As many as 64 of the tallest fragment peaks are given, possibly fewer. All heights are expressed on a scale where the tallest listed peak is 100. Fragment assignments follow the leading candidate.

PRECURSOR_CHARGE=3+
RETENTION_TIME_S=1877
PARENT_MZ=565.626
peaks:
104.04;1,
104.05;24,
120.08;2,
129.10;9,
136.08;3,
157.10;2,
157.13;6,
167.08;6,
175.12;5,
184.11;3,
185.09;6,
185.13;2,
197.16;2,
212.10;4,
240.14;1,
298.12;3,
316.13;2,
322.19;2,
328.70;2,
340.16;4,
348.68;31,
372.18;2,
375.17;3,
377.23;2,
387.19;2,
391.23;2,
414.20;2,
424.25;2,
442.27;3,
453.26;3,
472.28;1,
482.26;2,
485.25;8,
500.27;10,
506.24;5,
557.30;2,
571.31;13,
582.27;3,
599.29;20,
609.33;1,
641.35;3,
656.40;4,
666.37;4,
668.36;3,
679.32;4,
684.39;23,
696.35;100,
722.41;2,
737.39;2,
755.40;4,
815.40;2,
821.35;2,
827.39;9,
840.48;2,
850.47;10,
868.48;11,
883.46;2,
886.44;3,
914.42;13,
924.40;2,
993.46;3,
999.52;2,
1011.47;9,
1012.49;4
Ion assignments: 104.05 immonium M; 120.08 immonium F; 136.08 immonium Y; 157.10 int(PS-28); 157.13 a2; 167.08 int(PS-18); 175.12 y1; 184.11 int(PN-28); 185.09 int(PS); 185.13 b2; 212.10 int(PN); 298.12 int(PSM-18); 316.13 int(PSM); 322.19 y2; 340.16 y5-17^2; 348.68 y5^2; 372.18 int(EEI); 375.17 int(PNY); 387.19 int(KEE); 391.23 b7^2; 414.20 y6^2; 424.25 b4-18; 442.27 b4; 485.25 y3; 500.27 int(IKEE); 506.24 y8^2; 571.31 b5; 582.27 y4-17; 599.29 y4; 656.40 a6; 679.32 y5-17; 684.39 b6; 696.35 y5; 827.39 y6; 840.48 a8; 850.47 b8-18; 868.48 b8; 914.42 y7; 993.46 y8-18; 999.52 b9; 1011.47 y8
Call: AIKEEIPSMPNYFR
How sure: 0.99
Competing matches: nothing close
PTMs: none; Calculated mass: 1693.8498 Da; Bond coverage: 11 of 13; Organism: Cellulophaga lytica; Measured neutral mass: 1693.856 Da

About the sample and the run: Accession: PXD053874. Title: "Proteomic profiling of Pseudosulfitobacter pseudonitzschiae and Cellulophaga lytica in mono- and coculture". Organisms in this study: Cellulophaga lytica and Pseudosulfitobacter pseudonitzschiae. Sample conditions: material: cells from agar colonies; medium: RMAR agar (1.2% agar). Digestion of the proteins employed trypsin. Spectra were acquired by HCD fragmentation; the instrument was Orbitrap Exploris 480.